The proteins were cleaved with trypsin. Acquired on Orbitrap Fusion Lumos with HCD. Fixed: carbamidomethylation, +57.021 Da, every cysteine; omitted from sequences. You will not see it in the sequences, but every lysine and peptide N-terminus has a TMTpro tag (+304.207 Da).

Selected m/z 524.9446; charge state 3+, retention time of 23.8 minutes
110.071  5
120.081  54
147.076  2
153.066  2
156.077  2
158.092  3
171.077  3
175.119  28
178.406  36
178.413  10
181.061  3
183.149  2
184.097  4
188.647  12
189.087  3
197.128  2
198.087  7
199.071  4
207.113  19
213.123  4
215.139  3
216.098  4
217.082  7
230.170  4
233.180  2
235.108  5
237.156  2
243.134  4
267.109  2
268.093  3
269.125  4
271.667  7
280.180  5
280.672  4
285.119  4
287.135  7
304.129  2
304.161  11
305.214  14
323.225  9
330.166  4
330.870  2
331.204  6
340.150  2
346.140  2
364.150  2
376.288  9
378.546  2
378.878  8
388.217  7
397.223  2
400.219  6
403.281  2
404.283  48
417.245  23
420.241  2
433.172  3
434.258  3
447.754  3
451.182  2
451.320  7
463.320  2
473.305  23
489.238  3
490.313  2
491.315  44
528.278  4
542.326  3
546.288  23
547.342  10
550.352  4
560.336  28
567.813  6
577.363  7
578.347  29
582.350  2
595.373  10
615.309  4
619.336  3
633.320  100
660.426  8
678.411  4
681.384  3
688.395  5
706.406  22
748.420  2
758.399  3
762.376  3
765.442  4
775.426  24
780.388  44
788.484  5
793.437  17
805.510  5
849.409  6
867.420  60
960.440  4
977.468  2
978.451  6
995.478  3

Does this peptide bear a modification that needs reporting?
No.

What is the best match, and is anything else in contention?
{"VSSQSFSEIER": "confident, 99%"}

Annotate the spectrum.
* 120.081 = imm F
* 158.092 = y1-NH3
* 175.119 = y1
* 189.087 = int SE-CO
* 198.087 = int SQ-H2O
* 199.071 = int SE-H2O
* 207.113 = int SF-CO
* 215.139 = int EI-CO
* 216.098 = int SQ
* 217.082 = int SE
* 235.108 = int SF
* 243.134 = int EI
* 287.135 = y2-NH3
* 304.161 = y2
* 305.214 = cleaved tag
* 330.166 = int SEI
* 346.140 = int FSE-H2O
* 364.150 = int FSE
* 376.288 = a1
* 400.219 = y3-NH3
* 404.283 = b1
* 417.245 = y3
* 451.182 = int SFSE
* 463.320 = a2
* 473.305 = b2-H2O
* 489.238 = y8-H2O(2+)
* 491.315 = b2
* 528.278 = y4-H2O
* 546.288 = y4
* 550.352 = a3
* 560.336 = b3-H2O
* 578.347 = b3
* 615.309 = y5-H2O
* 633.320 = y5
* 678.411 = a4
* 688.395 = b4-H2O
* 706.406 = b4
* 762.376 = y6-H2O
* 765.442 = a5
* 775.426 = b5-H2O
* 780.388 = y6
* 793.437 = b5
* 849.409 = y7-H2O
* 867.420 = y7
* 977.468 = y8-H2O
* 978.451 = y8-NH3
* 995.478 = y8

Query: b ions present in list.
b1, b2, b3, b4 and b5.